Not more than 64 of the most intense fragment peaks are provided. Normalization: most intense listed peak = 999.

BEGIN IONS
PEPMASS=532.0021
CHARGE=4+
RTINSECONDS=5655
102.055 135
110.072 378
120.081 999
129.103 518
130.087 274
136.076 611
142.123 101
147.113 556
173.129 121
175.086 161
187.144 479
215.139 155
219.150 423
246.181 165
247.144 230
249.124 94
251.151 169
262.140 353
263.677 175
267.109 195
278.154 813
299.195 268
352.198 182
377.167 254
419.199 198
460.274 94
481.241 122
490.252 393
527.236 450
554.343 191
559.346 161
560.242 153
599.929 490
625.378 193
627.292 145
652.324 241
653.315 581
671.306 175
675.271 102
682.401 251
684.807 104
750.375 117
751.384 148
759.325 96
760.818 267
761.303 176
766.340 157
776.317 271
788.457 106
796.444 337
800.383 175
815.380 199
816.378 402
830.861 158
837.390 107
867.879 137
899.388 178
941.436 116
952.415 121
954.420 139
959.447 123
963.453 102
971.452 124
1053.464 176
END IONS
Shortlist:
1. ITIHEYDSITDSSRNDMK (secure, 99%)
Mods: none | Error: -0.0 ppm | Share of listed intensity explained: 44% | Bond coverage: 13 of 17 | From protein: Inositol 1,4,5-trisphosphate-gated calcium channel ITPR2 (ITPR2, Q14571) | Location: 811-828 | Protein's organism: Homo sapiens
Matched peaks: imm E 102.055, imm H 110.072, y1-H2O 129.103, y1-NH3 130.087, imm Y 136.076, y1 147.113, a2 187.144, b2 215.139, y2 278.154, internal-TIH 352.198, y7 2+ 419.199, internal-TIHE 481.241, y9 2+ 527.236, y15 3+ 599.929, y11 2+ 627.292, y17 3+ 671.306, y12 2+ 684.807, y13 2+ 766.340, y14 2+ 830.861, y7 837.390, y15 2+ 899.388, b8-H2O 941.436, y8 952.415, b8 959.447, y9 1053.464

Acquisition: Origin (species): Homo sapiens. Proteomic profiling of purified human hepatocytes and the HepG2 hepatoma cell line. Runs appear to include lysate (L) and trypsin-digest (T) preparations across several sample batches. Conditions of this sample: method: Q Exactive, LC-MS/MS. The protease here was trypsin. Fragmentation was carried out by HCD.